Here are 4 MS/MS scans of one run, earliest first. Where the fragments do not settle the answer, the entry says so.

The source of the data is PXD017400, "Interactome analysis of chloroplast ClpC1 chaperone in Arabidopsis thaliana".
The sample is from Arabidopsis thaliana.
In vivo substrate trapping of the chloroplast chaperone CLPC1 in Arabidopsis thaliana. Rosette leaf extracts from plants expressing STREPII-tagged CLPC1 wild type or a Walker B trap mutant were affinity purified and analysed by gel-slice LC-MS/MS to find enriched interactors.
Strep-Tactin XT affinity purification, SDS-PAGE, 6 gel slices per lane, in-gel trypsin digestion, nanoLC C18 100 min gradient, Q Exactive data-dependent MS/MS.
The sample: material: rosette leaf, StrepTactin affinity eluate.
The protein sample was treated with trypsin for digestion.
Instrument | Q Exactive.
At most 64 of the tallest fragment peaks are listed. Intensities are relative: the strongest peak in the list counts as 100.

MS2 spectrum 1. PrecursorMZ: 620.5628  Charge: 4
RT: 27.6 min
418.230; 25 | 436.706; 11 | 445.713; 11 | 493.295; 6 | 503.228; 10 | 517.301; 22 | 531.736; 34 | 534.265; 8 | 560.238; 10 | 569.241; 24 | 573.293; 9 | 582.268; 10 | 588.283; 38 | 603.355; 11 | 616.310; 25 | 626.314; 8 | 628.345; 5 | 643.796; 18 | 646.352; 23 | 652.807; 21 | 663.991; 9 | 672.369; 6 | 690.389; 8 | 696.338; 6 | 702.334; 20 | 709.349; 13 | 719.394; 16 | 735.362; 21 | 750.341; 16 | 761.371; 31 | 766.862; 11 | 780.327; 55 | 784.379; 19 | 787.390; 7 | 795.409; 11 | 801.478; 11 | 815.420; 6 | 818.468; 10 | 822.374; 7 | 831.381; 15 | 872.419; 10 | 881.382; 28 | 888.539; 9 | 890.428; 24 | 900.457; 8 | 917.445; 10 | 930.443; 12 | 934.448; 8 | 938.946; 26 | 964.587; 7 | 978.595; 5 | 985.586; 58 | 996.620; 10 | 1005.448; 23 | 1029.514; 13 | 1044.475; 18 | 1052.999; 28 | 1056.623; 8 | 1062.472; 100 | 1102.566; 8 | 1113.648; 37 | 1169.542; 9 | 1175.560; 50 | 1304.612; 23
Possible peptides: unassigned

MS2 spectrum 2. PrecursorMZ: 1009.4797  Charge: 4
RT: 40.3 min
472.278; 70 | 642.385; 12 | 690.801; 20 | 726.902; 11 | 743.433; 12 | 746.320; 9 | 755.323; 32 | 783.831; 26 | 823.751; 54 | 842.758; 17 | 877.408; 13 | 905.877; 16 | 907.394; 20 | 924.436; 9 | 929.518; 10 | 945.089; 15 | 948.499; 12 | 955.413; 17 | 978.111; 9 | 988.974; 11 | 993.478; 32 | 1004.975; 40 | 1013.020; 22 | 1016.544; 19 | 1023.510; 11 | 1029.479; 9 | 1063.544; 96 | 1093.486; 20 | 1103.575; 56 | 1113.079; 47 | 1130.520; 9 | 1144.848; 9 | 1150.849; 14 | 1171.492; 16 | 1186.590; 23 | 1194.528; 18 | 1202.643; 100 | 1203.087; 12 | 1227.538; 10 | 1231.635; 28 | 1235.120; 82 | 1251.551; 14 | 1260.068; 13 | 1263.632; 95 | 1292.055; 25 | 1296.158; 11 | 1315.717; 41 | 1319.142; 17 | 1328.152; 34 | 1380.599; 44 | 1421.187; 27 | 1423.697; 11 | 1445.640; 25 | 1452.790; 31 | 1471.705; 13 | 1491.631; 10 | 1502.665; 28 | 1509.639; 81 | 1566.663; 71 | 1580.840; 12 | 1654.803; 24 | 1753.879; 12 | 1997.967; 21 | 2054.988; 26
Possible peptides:
* GKEM[Oxidation]SKAESETGEEGPM[Oxidation]VTESDIQHIVSSWTGIPVEK (99%)
Labelled peaks: y11 at 1202.643, y19++ at 1063.544, y23++ at 1263.632, y22++ at 1235.120, b14 at 1509.639, b15 at 1566.663, y4 at 472.278, y10 at 1103.575, y22+++ at 823.751, y20++ at 1113.079, b13 at 1380.599, y12 at 1315.717, p-H2O++++ at 1004.975, y24++ at 1328.152, p-CH4SO++++ at 993.478, b14++ at 755.323, y13 at 1452.790, b15-CH4SO at 1502.665, y23-CH4SO++ at 1231.635, y26++ at 1421.187, b15++ at 783.831, b14-CH4SO at 1445.640, b24++ at 1292.055, y21++ at 1186.590, y18++ at 1013.020, b25+++ at 907.394, b13++ at 690.801, b10 at 1093.486, y9 at 1016.544, b11 at 1194.528, y24-H2O++ at 1319.142, y23+++ at 842.758, b18++ at 955.413, b22++ at 1171.492, b17++ at 905.877, b26+++ at 945.089, b12 at 1251.551, b32+++ at 1150.849, y27++ at 1471.705, b8 at 877.408, y7 at 743.433, y14 at 1580.840, y17++ at 948.499, y6 at 642.385, y13++ at 726.902, y24-CH4SO++ at 1296.158, y8 at 929.518, b14-H2O at 1491.631, b10-CH4SO at 1029.479, b14-H2O++ at 746.320, b27+++ at 978.111

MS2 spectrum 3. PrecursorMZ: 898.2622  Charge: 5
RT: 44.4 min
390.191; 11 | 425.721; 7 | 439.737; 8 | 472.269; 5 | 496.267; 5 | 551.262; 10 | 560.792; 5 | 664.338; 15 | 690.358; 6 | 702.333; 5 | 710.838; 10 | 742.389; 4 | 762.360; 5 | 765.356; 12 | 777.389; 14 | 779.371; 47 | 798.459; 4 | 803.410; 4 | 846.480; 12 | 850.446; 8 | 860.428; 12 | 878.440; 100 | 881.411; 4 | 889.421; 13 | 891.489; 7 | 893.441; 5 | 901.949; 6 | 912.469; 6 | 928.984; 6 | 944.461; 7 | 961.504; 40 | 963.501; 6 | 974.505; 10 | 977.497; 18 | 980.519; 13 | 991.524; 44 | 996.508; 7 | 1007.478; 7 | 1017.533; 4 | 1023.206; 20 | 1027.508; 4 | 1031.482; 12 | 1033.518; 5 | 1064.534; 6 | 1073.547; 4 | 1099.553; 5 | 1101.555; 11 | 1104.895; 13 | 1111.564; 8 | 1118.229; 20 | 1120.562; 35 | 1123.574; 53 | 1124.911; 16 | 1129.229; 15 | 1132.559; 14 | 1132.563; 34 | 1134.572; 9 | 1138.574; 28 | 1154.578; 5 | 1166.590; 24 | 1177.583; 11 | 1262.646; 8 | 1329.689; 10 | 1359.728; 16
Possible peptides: not identified

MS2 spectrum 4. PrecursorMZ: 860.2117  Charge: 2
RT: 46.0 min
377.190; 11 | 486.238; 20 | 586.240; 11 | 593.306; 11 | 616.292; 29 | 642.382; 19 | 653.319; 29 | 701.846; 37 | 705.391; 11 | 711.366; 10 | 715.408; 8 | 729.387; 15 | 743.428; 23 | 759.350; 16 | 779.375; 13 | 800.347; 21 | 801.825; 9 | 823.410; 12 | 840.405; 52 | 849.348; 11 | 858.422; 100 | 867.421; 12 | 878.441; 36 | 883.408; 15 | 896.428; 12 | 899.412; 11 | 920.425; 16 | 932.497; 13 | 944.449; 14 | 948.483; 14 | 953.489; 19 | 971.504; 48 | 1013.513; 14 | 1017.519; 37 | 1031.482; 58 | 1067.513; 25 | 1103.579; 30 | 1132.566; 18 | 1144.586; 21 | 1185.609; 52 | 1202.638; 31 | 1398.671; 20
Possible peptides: no peptide assigned